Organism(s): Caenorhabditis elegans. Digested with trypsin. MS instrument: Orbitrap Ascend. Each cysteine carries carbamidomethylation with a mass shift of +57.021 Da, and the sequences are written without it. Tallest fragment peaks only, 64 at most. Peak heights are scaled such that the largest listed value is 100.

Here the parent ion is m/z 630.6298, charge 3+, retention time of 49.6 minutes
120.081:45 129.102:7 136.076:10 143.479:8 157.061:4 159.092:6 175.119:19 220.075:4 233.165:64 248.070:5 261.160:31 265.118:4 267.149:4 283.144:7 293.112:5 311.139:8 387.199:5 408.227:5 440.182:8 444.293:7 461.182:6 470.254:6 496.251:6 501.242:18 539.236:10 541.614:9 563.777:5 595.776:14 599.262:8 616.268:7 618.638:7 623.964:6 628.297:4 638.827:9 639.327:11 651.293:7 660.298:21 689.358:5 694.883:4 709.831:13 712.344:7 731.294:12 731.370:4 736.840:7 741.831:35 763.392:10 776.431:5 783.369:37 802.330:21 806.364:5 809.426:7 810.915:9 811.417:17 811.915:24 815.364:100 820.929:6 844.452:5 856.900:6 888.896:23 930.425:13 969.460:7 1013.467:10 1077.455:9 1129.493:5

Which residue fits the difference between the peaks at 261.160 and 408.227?
For a gap of 147.067, the match is phenylalanine (F), with residue mass 147.068.

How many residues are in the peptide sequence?
The peptide has 15 residues.

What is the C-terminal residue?
It is arginine (R).

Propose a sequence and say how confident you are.
1. LFFYEIM[+15.9949]KADDNPDR (near certain)

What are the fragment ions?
[(120.081, "immonium F"), (136.076, "immonium Y"), (175.119, "y1"), (233.165, "a2"), (261.160, "b2"), (265.118, "internal YE-CO"), (283.144, "internal FY-CO"), (293.112, "internal YE"), (311.139, "internal FY"), (387.199, "y3"), (408.227, "b3"), (440.182, "internal FYE"), (501.242, "y4"), (539.236, "y9++"), (563.777, "y10-CH4SO++"), (595.776, "y10++"), (616.268, "y5"), (628.297, "y11-CH4SO++"), (651.293, "y11-H2O++"), (660.298, "y11++"), (709.831, "y12-CH4SO++"), (731.294, "y6"), (741.831, "y12++"), (783.369, "y13-CH4SO++"), (802.330, "y7"), (806.364, "y13-H2O++"), (815.364, "y13++"), (856.900, "y14-CH4SO++"), (888.896, "y14++"), (930.425, "y8"), (1013.467, "y9-CH4SO"), (1077.455, "y9")]

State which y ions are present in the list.
y1, y3, y4, y5, y6, y7, y8, y9, y10, y11, y12, y13 and y14.

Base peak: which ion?
m/z 815.364, ion y13++, the last 13 residues (FYEIMKADDNPDR), charge 2+.

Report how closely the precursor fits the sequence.
Taking 630.6295 as the calculated m/z, the error equals +0.5 ppm.

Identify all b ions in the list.
b2 and b3.